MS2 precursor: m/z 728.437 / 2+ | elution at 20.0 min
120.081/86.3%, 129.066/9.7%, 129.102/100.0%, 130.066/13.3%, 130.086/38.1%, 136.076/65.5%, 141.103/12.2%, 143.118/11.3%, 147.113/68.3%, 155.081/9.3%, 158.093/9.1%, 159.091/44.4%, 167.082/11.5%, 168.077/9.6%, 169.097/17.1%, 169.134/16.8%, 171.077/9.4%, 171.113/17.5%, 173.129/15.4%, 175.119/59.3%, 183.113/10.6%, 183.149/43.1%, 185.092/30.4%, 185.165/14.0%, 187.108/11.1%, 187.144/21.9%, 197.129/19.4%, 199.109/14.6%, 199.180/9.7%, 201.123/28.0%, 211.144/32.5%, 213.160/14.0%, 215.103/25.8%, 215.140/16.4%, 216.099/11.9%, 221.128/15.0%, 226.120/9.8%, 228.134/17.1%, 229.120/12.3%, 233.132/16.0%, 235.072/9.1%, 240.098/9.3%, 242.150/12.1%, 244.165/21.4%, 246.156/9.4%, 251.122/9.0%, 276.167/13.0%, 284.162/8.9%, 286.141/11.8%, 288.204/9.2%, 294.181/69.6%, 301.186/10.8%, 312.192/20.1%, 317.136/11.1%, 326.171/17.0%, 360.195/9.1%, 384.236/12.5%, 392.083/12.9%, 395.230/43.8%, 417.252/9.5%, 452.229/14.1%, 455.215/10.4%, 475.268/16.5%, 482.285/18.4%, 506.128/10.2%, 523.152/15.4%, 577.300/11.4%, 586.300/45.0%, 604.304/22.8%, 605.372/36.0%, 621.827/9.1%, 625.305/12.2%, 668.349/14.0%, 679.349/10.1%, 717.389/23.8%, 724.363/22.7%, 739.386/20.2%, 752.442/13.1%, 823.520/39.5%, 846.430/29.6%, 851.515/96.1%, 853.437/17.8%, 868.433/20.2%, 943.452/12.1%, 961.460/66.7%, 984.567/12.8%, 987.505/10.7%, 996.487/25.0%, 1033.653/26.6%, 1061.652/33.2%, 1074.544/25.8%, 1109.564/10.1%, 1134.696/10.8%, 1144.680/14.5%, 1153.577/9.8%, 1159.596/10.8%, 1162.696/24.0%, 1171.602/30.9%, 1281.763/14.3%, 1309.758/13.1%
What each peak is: 147.113 [y1], 294.181 [y2], 395.230 [y3], 605.372 [y5], 129.066 [b2], 228.134 [b3], 384.236 [b4], 752.442 [b8], 851.515 [b9], 1061.652 [b11], 1162.696 [b12], 1309.758 [b13], 129.102 [y1-H2O], 130.086 [y1-NH3], 417.252 [b9-H2O++], 1144.680 [b12-H2O], 823.520 [a9], 1033.653 [a11], 1134.696 [a12], 1281.763 [a13], 312.192 [internal-PIT], 120.081 [immonium F]
Best match: AGVRPGLTVPITFK
Posterior probability: 99%
Other possibilities: -
Molecular formula: C68H114N18O17 | Calculated mass: 1454.8609 Da | Explained intensity: 36% | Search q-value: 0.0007 | Order not shown by the fragments: A1-G2, P5-T8, P10-I11

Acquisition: Digested with trypsin. Peptides were fragmented with HCD and the spectra were recorded on Q Exactive HF.